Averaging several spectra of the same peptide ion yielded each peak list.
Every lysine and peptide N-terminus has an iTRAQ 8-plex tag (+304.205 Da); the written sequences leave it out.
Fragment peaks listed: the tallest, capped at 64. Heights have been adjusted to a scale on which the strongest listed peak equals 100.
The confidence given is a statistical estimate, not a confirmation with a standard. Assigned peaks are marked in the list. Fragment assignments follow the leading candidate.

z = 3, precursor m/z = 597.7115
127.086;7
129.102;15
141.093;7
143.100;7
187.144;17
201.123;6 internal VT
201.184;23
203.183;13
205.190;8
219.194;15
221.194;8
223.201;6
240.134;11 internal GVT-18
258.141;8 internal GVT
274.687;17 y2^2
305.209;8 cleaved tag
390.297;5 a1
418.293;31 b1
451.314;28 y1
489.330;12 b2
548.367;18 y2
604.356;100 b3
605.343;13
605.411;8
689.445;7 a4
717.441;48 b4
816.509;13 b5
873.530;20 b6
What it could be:
1) LADLVGVTLGPK (high, 99%)
Formula: C68[13C]14H143N19[15N]2O22; Matched intensity: 69%; Backbone bonds with an ion: 8 of 11; Stretches of unproven order: V7-G10

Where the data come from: The sample derives from Arabidopsis thaliana. Spectra were acquired by HCD fragmentation.